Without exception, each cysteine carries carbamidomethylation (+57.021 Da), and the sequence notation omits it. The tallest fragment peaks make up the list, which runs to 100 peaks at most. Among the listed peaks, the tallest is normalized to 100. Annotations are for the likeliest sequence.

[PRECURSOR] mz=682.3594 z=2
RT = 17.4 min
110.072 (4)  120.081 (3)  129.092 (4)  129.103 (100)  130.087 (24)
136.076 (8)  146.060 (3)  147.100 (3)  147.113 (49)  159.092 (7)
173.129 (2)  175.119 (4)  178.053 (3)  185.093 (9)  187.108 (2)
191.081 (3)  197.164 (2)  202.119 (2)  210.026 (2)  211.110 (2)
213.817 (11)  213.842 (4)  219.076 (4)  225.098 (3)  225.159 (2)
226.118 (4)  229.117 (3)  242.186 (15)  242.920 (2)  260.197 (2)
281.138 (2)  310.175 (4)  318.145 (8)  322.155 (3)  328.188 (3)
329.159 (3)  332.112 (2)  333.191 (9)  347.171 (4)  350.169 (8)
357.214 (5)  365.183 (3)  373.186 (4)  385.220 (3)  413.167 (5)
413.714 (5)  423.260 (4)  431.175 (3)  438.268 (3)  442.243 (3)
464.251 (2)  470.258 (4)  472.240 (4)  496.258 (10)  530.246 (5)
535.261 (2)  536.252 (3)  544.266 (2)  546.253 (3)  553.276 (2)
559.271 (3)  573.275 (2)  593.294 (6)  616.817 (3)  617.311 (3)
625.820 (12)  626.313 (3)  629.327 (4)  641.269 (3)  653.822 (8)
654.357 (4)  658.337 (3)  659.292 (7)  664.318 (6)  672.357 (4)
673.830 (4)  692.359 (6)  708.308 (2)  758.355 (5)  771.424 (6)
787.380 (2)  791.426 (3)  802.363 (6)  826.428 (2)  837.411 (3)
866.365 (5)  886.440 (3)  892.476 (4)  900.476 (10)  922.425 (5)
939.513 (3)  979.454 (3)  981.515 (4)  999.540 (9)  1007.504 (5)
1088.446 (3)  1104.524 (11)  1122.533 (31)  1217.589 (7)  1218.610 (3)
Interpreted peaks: y1-H2O = 129.103, y1 = 147.113, y9 = 1122.533, y1-NH3 = 130.087, b2 = 242.186, y10^2 = 625.820, y9-H2O = 1104.524, b8 = 900.476, b9 = 999.540, immonium W = 159.092, y5 = 692.359, y4 = 593.294, b7 = 771.424, b3 = 357.214, y8 = 1007.504, y7 = 892.476, b6 = 672.357, b4 = 472.240, b9-H2O = 981.515, y2-H2O = 347.171, int VVE-H2O = 310.175, y2 = 365.183, int VEVW(diox) = 546.253, int DDTV = 431.175, y10-H2O^2 = 616.817, y6 = 791.426, int VVE = 328.188, y10-NH3^2 = 617.311, y3 = 464.251, b2-NH3 = 225.159, int DDT = 332.112
Sequence: LKDDTVVEVW(diox)K (prob. 90%)
Elemental formula: C61H98N14O21
Calculated monoisotopic mass: 1362.7031 Da
Error: +0.8 ppm
Protein match: Beta-hexosaminidase (hexb, A2BHD8)
Protein positions: 398-408
Measured neutral mass: 1362.704 Da

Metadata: In terms of species, the sample is from Danio rerio. The sample: material: gastrointestinal tract. Protease: trypsin. Fragmentation by HCD; spectra measured on Q Exactive HF.